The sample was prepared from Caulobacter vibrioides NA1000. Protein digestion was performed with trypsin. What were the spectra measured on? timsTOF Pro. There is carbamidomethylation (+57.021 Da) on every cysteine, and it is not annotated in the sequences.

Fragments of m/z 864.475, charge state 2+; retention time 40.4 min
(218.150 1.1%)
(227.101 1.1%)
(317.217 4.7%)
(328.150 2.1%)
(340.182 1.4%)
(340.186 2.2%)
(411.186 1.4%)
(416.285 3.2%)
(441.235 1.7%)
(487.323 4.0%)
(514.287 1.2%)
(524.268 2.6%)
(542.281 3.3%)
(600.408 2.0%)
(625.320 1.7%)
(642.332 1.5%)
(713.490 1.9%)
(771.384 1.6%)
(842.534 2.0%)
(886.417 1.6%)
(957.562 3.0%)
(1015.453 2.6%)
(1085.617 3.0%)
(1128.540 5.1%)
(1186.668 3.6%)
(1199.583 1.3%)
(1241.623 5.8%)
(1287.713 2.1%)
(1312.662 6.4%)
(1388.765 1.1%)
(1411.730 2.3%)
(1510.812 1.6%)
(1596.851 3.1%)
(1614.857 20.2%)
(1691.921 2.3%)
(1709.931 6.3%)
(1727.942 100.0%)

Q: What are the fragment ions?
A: 218.150 is y2, 227.101 is int PE, 317.217 is y3, 328.150 is int PET, 340.186 is b3, 416.285 is y4, 441.235 is b4, 487.323 is y5, 514.287 is a5, 524.268 is b5-H2O, 542.281 is b5, 600.408 is y6, 625.320 is b6-H2O, 713.490 is y7, 771.384 is b7, 842.534 is y8, 886.417 is b8, 957.562 is y9, 1015.453 is b9, 1085.617 is y10, 1128.540 is b10, 1186.668 is y11, 1241.623 is b11, 1287.713 is y12, 1312.662 is b12, 1388.765 is y13, 1411.730 is b13, 1510.812 is b14, 1596.851 is y15-H2O, 1614.857 is y15, 1727.942 is precursor

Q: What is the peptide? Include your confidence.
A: LPETTTQDELLAVVAK
Assignment confidence: 0.99

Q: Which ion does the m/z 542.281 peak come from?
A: Ion: b5. m/z: 542.281. Corresponds to the first 5 residues (LPETT), charge 1+.